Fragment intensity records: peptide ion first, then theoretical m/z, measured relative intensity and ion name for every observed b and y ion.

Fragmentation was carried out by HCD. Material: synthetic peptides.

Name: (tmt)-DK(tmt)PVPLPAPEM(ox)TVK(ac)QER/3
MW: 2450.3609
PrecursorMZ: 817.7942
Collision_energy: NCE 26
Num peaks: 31
175.119 3 y1
304.162 1 y2
345.197 6 b1
351.731 4 b2++
400.258 2 b3++
432.220 2 y3
449.792 45 b4++
498.318 11 b5++
554.860 100 b6++
588.290 39 y9++
602.326 5 y4
603.387 5 b7++
623.808 1 y10++
638.905 51 b8++
672.335 36 y11++
701.394 2 y5
702.455 2 b2
751.953 3 b10++
777.403 6 y13++
802.442 4 y6
825.470 2 b11++
898.576 12 b4
949.477 3 y7
1054.093 2 y16++
1078.520 1 y8
1108.713 15 b6
1175.573 13 y9
1246.610 3 y10
1276.803 6 b8
1343.662 14 y11
1553.799 2 y13

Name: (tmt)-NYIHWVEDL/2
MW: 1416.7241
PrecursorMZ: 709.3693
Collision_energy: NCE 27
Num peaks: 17
132.102 3 y1
247.129 5 y2
344.213 2 b1
376.171 8 y3
379.213 67 b4++
472.253 100 b5++
475.240 6 y4
507.276 7 b2
521.787 74 b6++
586.309 75 b7++
620.361 30 b3
643.822 91 b8++
661.319 10 y5
757.419 52 b4
798.378 7 y6
943.499 8 b5
1042.567 4 b6

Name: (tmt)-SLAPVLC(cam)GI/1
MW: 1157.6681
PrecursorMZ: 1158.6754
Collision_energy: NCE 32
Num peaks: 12
317.202 17 b1
349.154 9 y3
430.286 44 b2
462.238 4 y4
501.323 100 b3
598.376 10 b4
658.359 22 y6
697.445 44 b5
729.396 3 y7
810.529 29 b6
970.559 12 b7
1027.581 5 b8

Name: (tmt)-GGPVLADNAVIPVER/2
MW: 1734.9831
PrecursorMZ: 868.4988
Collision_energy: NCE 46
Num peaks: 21
175.119 100 y1
287.192 43 b1
304.162 12 y2
344.213 62 b2
403.230 3 y3
441.266 16 b3
500.283 44 y4
540.334 71 b4
613.367 8 y5
653.418 33 b5
712.435 3 y6
724.456 11 b6
783.472 4 y7
839.482 24 b7
897.515 21 y8
953.525 16 b8
1012.542 2 y9
1024.562 11 b9
1083.579 3 y10
1123.631 2 b10
1196.663 2 y11

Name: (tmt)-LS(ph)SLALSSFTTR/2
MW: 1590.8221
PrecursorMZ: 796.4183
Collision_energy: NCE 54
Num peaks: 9
175.119 100 y1
276.167 26 y2
343.254 71 b1
377.214 16 y3
524.283 9 y4
611.315 4 y5
698.347 5 y6
710.369 6 b4
781.406 5 b5

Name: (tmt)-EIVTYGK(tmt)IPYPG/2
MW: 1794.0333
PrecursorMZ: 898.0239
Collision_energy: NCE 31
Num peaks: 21
173.092 21 y2
336.155 2 y3
359.213 17 b1
433.208 6 y4
472.297 17 b2
546.292 2 y5
571.365 14 b3
625.381 43 b7++
672.413 9 b4
681.924 100 b8++
730.450 7 b9++
811.982 93 b10++
835.476 5 b5
892.498 2 b6
903.550 1 y6
960.572 6 y7
1123.635 3 y8
1224.683 5 y9
1249.756 7 b7
1323.751 3 y10
1362.840 8 b8

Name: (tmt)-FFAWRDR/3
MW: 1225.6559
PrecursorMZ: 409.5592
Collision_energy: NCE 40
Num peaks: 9
175.119 94 y1
223.627 2 y3++
290.146 28 y2
316.667 4 y4++
352.185 7 y5++
377.239 100 b1
425.720 16 y6++
524.307 55 b2
595.344 20 b3

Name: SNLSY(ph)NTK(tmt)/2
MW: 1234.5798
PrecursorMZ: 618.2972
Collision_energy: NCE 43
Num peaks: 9
202.082 100 b2
315.166 11 b3
376.276 57 y1
461.218 1 y5++
477.323 39 y2
591.366 45 y3
834.396 16 y4
921.428 27 y5
1034.512 2 y6